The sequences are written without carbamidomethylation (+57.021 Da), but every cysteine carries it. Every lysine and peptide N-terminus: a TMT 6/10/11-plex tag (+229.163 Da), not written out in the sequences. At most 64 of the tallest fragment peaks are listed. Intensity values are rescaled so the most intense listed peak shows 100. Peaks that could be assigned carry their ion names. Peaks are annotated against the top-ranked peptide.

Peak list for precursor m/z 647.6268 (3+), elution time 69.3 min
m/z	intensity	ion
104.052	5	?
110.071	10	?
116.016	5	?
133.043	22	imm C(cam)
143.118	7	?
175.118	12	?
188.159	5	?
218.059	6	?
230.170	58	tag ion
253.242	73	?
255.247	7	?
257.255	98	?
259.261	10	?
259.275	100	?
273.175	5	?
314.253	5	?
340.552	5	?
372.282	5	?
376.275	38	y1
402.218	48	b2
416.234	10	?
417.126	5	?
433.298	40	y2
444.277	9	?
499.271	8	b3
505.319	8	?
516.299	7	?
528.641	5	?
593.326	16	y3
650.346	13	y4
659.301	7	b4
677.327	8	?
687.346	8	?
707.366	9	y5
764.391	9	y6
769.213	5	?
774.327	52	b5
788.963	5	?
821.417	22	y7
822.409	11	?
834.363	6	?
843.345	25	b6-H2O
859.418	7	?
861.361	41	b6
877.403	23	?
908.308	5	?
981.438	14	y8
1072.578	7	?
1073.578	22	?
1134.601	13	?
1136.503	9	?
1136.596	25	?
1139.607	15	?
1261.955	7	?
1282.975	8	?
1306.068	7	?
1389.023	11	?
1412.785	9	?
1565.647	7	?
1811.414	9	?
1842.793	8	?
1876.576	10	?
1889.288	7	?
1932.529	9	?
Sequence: GDPCDSVCGGGGCGK - 99%
Chemical formula: C70[13C]8H127N21[15N]2O28S3
Monoisotopic mass: 1939.8592 Da
Share of listed intensity explained: 39%
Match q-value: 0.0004
Source protein: Laminin, beta 1 (MGAL_10B068290, A0A8B6D042)
Location: 1384-1398
Species: Mytilus galloprovincialis
Residues whose order the peaks leave open: G1-D2

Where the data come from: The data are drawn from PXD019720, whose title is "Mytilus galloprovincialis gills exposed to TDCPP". This sample is of Mytilus galloprovincialis origin. Recorded for this sample: run type: fraction series; material: gills; mixed conditions: control, solvent control (acetone) and TDCPP 10 µg/L at 7 and 28 days; extract: high pH reversed-phase peptide fraction; fraction: fraction 3. Peptides were generated by digestion with trypsin. Data were collected on LTQ Orbitrap Elite.